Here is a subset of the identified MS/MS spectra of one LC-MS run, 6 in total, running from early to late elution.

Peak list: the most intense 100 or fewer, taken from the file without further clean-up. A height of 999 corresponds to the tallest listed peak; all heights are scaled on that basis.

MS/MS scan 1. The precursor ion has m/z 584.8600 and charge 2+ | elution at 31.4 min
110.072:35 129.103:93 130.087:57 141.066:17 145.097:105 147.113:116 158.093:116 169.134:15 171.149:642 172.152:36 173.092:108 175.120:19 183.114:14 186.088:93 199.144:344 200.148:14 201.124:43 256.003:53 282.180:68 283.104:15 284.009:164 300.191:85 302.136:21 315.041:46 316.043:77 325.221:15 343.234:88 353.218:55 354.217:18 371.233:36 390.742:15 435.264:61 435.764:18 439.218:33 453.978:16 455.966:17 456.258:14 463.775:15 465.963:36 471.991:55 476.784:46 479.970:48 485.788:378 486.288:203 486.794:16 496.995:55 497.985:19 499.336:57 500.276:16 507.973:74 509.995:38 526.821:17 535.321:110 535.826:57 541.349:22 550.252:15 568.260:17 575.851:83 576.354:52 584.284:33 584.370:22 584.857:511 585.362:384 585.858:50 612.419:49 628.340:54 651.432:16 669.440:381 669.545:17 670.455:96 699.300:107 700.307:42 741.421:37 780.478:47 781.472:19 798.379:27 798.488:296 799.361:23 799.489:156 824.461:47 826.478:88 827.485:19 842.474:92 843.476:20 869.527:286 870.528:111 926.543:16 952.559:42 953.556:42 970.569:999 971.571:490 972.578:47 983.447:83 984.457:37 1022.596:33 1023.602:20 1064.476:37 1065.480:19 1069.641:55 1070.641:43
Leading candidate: VVTAEGLRPVK
ID confidence: high
Lower-ranked matches: -
Annotation: 129.103 y1-H2O+, 130.087 y1-NH3+, 145.097 int TA-CO, 147.113 y1+, 171.149 a2+, 172.152 a2+ M+1, 173.092 int TA, 183.114 int VT-H2O, 199.144 b2+, 200.148 b2+ M+1, 201.124 int VT, 282.180 b3-H2O+, 300.191 b3+, 302.136 int TAE, 325.221 y3-H2O+, 343.234 y3+, 353.218 b4-H2O+, 371.233 b4+, 390.742 y7-H2O++, 435.264 y8++, 435.764 y8++ M+1, 456.258 int EGLR, 476.784 y9-H2O++, 485.788 y9++, 486.288 y9++ M+1, 486.794 y9++ M+2, 499.336 y4+, 500.276 b5+, 535.321 y10++, 535.826 y10++ M+1, 575.851 precursor-H2O++, 576.354 precursor-H2O++ M+1, 584.857 precursor++, 585.362 precursor++ M+1, 585.858 precursor++ M+2, 612.419 y5+, 669.440 y6+, 780.478 y7-H2O+, 798.488 y7+, 799.489 y7+ M+1, 826.478 b8+, 827.485 b8+ M+1, 869.527 y8+, 870.528 y8+ M+1, 952.559 y9-H2O+, 953.556 y9-H2O+ M+1, 970.569 y9+, 971.571 y9+ M+1, 972.578 y9+ M+2, 1022.596 b10+, 1023.602 b10+ M+1, 1069.641 y10+, 1070.641 y10+ M+1

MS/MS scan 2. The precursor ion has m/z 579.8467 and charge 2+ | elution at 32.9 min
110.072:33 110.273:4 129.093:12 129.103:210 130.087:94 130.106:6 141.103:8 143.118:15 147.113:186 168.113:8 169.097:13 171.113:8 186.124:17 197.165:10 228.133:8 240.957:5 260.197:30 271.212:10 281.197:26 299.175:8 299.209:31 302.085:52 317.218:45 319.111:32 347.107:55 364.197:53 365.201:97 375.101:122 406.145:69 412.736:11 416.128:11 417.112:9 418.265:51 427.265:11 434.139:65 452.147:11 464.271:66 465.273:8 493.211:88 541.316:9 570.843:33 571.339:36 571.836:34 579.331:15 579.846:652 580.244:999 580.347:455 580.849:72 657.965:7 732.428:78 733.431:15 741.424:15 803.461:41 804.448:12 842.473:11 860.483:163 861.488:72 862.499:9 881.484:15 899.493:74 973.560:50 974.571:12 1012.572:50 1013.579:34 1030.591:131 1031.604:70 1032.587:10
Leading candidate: KGIGAGGSITGLK
ID confidence: high
Lower-ranked matches: -
Annotation: 129.103 y1-H2O+, 130.087 y1-NH3+, 130.106 y1-H2O+ M+1, 143.118 int GI-CO, 147.113 y1+, 168.113 b2-H2O+, 169.097 b2-NH3+, 171.113 int GI, 186.124 b2+, 228.133 int GIG, 260.197 y2+, 271.212 a3+, 281.197 b3-H2O+, 299.209 b3+, 317.218 y3+, 412.736 b10-H2O++, 418.265 y4+, 427.265 b5+, 570.843 precursor-H2O++, 579.846 precursor++, 580.347 precursor++ M+1, 580.849 precursor++ M+2, 732.428 y8+, 733.431 y8+ M+1, 741.424 b9+, 803.461 y9+, 842.473 b10+, 860.483 y10+, 861.488 y10+ M+1, 862.499 y10+ M+2, 881.484 b11-H2O+, 899.493 b11+, 973.560 y11+, 974.571 y11+ M+1, 1012.572 b12+, 1013.579 b12+ M+1, 1030.591 y12+

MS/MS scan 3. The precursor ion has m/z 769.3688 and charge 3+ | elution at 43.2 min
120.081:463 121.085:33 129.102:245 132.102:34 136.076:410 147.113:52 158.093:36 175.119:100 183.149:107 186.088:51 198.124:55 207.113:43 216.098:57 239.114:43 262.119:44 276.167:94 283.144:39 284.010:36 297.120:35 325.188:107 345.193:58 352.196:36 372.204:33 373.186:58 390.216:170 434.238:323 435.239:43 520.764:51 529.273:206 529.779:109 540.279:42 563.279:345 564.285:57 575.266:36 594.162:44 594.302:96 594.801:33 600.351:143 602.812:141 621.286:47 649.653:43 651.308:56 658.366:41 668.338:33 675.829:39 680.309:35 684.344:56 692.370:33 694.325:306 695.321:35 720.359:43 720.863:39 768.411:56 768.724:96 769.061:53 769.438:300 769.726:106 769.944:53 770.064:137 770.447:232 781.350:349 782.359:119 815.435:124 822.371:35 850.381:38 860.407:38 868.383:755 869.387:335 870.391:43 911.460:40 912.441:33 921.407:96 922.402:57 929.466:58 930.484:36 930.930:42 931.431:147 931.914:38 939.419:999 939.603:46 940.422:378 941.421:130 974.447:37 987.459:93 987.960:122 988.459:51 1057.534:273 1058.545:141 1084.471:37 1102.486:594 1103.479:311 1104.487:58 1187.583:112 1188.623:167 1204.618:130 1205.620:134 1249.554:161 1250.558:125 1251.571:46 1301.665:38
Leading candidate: KFNPLNTNQFYASSMEGTTR
ID confidence: high
Lower-ranked matches: -
Annotation: 120.081 Imm-F, 121.085 Imm-F M+1, 136.076 Imm-Y, 158.093 y1-NH3+, 175.119 y1+, 216.098 int NT, 262.119 int FN, 276.167 b2+, 325.188 int NPL, 372.204 b3-H2O+, 373.186 b3-NH3+, 390.216 b3+, 434.238 y4+, 435.239 y4+ M+1, 520.764 b9-NH3++, 529.273 b9++, 529.779 b9++ M+1, 540.279 int PLNTN, 563.279 y5+, 564.285 y5+ M+1, 594.302 b10-NH3++, 594.801 b10-NH3++ M+1, 600.351 b5+, 602.812 b10++, 668.338 int PLNTNQ, 675.829 b11-NH3++, 680.309 y12-H2O++, 684.344 b11++, 694.325 y6+, 781.350 y7+, 782.359 y7+ M+1, 815.435 b7+, 850.381 y8-H2O+, 868.383 y8+, 869.387 y8+ M+1, 870.391 y8+ M+2, 911.460 b8-H2O+, 912.441 b8-NH3+, 921.407 y9-H2O+, 929.466 b8+, 939.419 y9+, 940.422 y9+ M+1, 941.421 y9+ M+2, 1057.534 b9+, 1058.545 b9+ M+1, 1084.471 y10-H2O+, 1102.486 y10+, 1103.479 y10+ M+1, 1104.487 y10+ M+2, 1187.583 b10-NH3+, 1204.618 b10+, 1205.620 b10+ M+1, 1249.554 y11+, 1250.558 y11+ M+1, 1251.571 y11+ M+2

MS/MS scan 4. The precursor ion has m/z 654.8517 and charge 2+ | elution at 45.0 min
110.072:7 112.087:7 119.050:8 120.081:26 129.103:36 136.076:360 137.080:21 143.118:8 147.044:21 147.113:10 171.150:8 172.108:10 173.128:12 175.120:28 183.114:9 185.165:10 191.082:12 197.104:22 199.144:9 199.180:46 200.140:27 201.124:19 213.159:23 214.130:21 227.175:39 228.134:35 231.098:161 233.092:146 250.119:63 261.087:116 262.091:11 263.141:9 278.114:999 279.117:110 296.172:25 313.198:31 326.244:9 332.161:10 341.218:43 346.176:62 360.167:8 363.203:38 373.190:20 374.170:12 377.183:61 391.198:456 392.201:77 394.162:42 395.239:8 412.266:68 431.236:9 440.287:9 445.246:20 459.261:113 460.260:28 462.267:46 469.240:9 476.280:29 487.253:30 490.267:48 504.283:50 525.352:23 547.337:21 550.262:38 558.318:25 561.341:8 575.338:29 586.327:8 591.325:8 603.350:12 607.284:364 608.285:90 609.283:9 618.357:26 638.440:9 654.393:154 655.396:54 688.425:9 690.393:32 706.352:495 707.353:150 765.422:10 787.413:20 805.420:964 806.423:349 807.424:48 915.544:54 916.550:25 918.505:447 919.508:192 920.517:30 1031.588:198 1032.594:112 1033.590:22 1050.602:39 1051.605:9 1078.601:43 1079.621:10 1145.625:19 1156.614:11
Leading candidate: YNLIVVGRYPD
ID confidence: high
Lower-ranked matches: -
Annotation: 112.087 Imm-R-NH3, 136.076 Imm-Y, 137.080 Imm-Y M+1, 171.150 int VV-CO, 185.165 int IV-CO, 199.144 int VV, 199.180 int LI-CO, 200.140 int NL-CO, 213.159 int IV, 214.130 int GR, 227.175 int LI, 228.134 int NL, 231.098 y2+, 250.119 a2+, 261.087 b2-NH3+, 262.091 b2-NH3+ M+1, 278.114 b2+, 279.117 b2+ M+1, 313.198 int VGR, 326.244 int LIV, 341.218 int NLI, 363.203 a3+, 373.190 b3-H2O+, 374.170 b3-NH3+, 391.198 b3+, 392.201 b3+ M+1, 394.162 y3+, 412.266 int VVGR, 440.287 int NLIV, 487.253 b4-NH3+, 504.283 b4+, 550.262 y4+, 586.327 b5-NH3+, 603.350 b5+, 607.284 y5+, 608.285 y5+ M+1, 609.283 y5+ M+2, 706.352 y6+, 707.353 y6+ M+1, 787.413 y7-H2O+, 805.420 y7+, 806.423 y7+ M+1, 807.424 y7+ M+2, 915.544 b8+, 916.550 b8+ M+1, 918.505 y8+, 919.508 y8+ M+1, 920.517 y8+ M+2, 1031.588 y9+, 1032.594 y9+ M+1, 1033.590 y9+ M+2, 1078.601 b9+, 1145.625 y10+

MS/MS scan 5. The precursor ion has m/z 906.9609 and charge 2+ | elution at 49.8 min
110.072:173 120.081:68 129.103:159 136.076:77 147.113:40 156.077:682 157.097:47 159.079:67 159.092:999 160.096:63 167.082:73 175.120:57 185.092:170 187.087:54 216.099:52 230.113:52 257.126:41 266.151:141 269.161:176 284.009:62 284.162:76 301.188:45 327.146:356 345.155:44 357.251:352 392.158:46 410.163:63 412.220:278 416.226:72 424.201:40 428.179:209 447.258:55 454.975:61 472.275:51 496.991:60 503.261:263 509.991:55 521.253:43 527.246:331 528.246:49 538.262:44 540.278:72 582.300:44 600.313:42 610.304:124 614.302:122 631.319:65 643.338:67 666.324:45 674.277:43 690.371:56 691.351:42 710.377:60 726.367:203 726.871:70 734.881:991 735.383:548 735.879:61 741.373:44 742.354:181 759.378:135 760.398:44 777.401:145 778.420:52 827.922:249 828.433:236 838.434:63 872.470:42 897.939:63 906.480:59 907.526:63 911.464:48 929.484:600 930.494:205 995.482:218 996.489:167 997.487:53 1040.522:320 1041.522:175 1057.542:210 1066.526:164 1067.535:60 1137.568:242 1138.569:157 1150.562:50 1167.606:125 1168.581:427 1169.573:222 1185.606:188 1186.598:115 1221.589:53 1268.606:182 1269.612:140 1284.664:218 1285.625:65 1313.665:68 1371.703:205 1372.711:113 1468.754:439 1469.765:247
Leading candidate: ASWPSVQQGLQQSFLH
ID confidence: high
Lower-ranked matches: -
Annotation: 110.072 Imm-H, 120.081 Imm-F, 156.077 y1+, 157.097 int PS-CO, 159.079 b2+, 159.092 Imm-W, 160.096 Imm-W M+1, 167.082 int PS-H2O, 185.092 int PS, 216.099 int QS, 257.126 int QQ, 266.151 int PSV-H2O, 269.161 y2+, 284.162 int PSV, 327.146 b3-H2O+, 345.155 b3+, 412.220 int PSVQ, 416.226 y3+, 424.201 b4-H2O+, 503.261 y4+, 540.278 int PSVQQ, 610.304 b6-H2O+, 631.319 y5+, 726.367 y13-NH3++, 726.871 y13-NH3++ M+1, 734.881 y13++, 735.383 y13++ M+1, 735.879 y13++ M+2, 741.373 y6-H2O+, 742.354 y6-NH3+, 759.378 y6+, 827.922 y14++, 872.470 y7+, 911.464 y8-H2O+, 929.484 y8+, 930.494 y8+ M+1, 1040.522 y9-NH3+, 1041.522 y9-NH3+ M+1, 1057.542 y9+, 1168.581 y10-NH3+, 1185.606 y10+, 1284.664 y11+, 1371.703 y12+, 1372.711 y12+ M+1, 1468.754 y13+, 1469.765 y13+ M+1

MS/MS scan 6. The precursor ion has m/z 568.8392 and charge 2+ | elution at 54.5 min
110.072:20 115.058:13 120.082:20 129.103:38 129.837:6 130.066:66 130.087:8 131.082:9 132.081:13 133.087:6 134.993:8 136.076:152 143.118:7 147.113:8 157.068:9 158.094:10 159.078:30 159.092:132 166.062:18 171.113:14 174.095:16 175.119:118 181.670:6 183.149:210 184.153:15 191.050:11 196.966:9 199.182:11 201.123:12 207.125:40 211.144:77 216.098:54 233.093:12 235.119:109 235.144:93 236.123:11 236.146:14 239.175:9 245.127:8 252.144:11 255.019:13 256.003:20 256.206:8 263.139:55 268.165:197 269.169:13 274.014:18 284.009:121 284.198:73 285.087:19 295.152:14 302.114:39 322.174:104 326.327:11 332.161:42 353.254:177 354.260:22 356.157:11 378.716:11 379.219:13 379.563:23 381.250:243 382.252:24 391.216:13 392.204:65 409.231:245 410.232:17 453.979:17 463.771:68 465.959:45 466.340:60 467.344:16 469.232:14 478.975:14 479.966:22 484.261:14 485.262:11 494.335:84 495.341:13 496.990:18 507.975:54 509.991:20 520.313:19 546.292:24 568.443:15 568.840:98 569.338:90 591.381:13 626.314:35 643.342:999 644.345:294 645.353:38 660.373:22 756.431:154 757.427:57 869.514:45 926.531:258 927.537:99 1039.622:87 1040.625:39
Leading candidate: PLGLIPHPHR
ID confidence: high
Lower-ranked matches: -
Annotation: 110.072 Imm-H, 143.118 int LG-CO, 158.094 y1-NH3+, 171.113 int LG, 175.119 y1+, 183.149 a2+, 184.153 a2+ M+1, 207.125 int PH-CO, 211.144 b2+, 235.119 int PH, 236.123 int PH M+1, 268.165 b3+, 269.169 b3+ M+1, 284.198 int LGL, 295.152 y2-NH3+, 322.174 y5++, 353.254 a4+, 354.260 a4+ M+1, 378.716 y6++, 381.250 b4+, 382.252 b4+ M+1, 392.204 y3-NH3+, 409.231 y3+, 410.232 y3+ M+1, 463.771 y8++, 466.340 a5+, 467.344 a5+ M+1, 469.232 int PHPH, 494.335 b5+, 495.341 b5+ M+1, 520.313 y9++, 546.292 y4+, 568.840 precursor++, 569.338 precursor++ M+1, 591.381 b6+, 626.314 y5-NH3+, 643.342 y5+, 644.345 y5+ M+1, 645.353 y5+ M+2, 756.431 y6+, 869.514 y7+, 926.531 y8+, 927.537 y8+ M+1, 1039.622 y9+, 1040.625 y9+ M+1

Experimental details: The material is from Homo sapiens. Dissociation method: HCD.